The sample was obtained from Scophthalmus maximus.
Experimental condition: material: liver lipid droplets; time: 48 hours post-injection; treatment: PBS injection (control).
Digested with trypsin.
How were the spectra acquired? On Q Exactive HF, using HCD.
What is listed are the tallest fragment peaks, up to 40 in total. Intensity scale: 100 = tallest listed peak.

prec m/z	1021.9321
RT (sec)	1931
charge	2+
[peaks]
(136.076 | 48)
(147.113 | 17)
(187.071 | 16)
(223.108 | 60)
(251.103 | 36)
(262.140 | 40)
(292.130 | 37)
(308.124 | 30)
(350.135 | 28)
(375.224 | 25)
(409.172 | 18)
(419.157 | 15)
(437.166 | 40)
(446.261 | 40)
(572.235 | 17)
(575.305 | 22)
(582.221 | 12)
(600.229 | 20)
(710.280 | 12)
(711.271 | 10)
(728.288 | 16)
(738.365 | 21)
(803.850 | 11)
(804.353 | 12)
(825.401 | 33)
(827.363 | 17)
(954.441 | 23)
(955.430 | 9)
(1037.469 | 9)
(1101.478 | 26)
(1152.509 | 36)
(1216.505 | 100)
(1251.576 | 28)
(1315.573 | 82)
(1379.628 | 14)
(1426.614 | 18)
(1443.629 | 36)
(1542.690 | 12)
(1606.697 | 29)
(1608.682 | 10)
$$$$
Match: SYGEYQVDM[Oxidation]ESYEALDK - 0.99
Theoretical neutral mass: 2041.8463 Da
Precursor error: +1.7 ppm
Intensity explained: 96%
Neutral mass: 2041.850 Da
Labelled peaks:
ion	m/z
y1	147.113
y2	262.140
y3	375.224
y4	446.261
y5	575.305
y6	738.365
y7	825.401
y8	954.441
y9	1101.478
y10	1216.505
y11	1315.573
y12	1443.629
y13	1606.697
y13^2	803.850
b2	251.103
b3	308.124
b4	437.166
b5	600.229
b6	728.288
b7	827.363
y10-CH4SO	1152.509
y11-CH4SO	1251.576
y12-CH4SO	1379.628
y12-NH3	1426.614
y13-CH4SO	1542.690
b4-H2O	419.157
b5-H2O	582.221
b6-H2O	710.280
a2	223.108
a4	409.172
a5	572.235
int GE	187.071
int YQ	292.130
int YGE	350.135
Y immonium	136.076
y13^2+i	804.353